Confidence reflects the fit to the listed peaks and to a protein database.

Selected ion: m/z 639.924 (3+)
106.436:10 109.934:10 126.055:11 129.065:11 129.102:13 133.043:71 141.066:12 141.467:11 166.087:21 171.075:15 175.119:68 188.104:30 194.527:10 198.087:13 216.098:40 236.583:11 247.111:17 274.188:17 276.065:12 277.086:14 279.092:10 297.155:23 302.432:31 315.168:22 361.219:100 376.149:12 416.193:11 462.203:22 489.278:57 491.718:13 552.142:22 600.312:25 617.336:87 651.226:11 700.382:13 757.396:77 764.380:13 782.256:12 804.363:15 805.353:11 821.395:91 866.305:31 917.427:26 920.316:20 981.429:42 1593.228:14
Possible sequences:
1) NTVM[Oxidation]EC[Carbamidomethyl]DAC[Carbamidomethyl]GM[Oxidation]QQSVR [0.99]
Mods: oxidation on M4, carbamidomethylation on C6, carbamidomethylation on C9 and oxidation on M11 | Elemental formula: C71H120N24O30S4 | Monoisotopic mass: 1916.7485 Da | Matched intensity: 78% | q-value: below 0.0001 | Protein match: Cartilage oligomeric matrix protein (COMP, P49747) | Protein's organism: Homo sapiens | Observed mass: 1916.750 Da | Residues whose order the peaks leave open: N1-T2, E5-D7
Assigned peaks: y(1) +R = 175.119, y(2) +V = 274.188, y(3) +S = 361.219, y(4) +Q = 489.278, y(5) +Q = 617.336, y(6) +M[Oxidation] = 764.380, y(7) +G = 821.395, y(8) +C[Carbamidomethyl] = 981.429, b(2) +NT = 216.098, b(3) +V = 315.168, b(4) +M[Oxidation] = 462.203, b(7) +EC[Carbamidomethyl]D = 866.305, y(5)-17 = 600.312, y(7)-64 = 757.396, y(7)-17 = 804.363, y(8)-64 = 917.427, b(2)-18 = 198.087, b(3)-18 = 297.155, b(8)-17 = 920.316, a(2) = 188.104, int VM[Oxidation] = 247.111, int C[Carbamidomethyl]D = 276.065, int M[Oxidation]E = 277.086, int M[Oxidation]EC[Carbamidomethyl]D = 552.142, Imm-C(cam) = 133.043

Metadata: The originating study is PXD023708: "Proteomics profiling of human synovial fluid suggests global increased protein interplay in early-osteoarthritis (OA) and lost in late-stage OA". This sample is of Homo sapiens origin. Recorded for this sample: material: synovial fluid; clinical group: knee osteoarthritis. The proteins had been digested by trypsin. Spectra were acquired by HCD fragmentation; the instrument was Q Exactive HF-X.